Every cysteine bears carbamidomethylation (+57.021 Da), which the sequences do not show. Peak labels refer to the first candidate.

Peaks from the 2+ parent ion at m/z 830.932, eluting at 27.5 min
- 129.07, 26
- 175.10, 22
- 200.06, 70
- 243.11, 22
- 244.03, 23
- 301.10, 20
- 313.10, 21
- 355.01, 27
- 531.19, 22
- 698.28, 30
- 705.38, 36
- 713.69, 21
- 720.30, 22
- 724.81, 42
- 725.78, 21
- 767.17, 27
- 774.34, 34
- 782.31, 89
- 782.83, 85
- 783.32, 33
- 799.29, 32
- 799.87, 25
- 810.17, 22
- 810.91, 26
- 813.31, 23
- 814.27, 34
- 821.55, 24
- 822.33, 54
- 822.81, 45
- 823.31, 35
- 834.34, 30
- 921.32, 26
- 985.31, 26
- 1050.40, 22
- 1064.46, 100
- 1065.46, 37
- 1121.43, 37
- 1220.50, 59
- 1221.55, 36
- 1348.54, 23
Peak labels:
* 175.10 = y1 +R
* 705.38 = y7
* 834.34 = y8 +E
* 1064.46 = y10 +TE
* 1220.50 = y12 +GV
* 1348.54 = y13 +Q
* 200.06 = b2 +AQ
* 313.10 = b3 +I
* 698.28 = b7
* 822.33 = p-H2O 2+
* 822.81 = p-NH3 2+
* 1065.46 = y10 isotope
* 1221.55 = y12 isotope
Candidates:
- AQIQGVTEETTTGVAR (confidence 0.99)
Mods: none; Bonds covered: 8 of 15; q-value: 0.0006; Precursor neutral mass: 1659.849 Da

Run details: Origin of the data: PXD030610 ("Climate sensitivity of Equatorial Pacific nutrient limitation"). Recorded for this sample: organism: marine plankton community; material: filtered near-surface seawater particles. Digestion enzyme: trypsin. The data come from Orbitrap Fusion. MS2 resolution: low (0.5 m/z tolerance).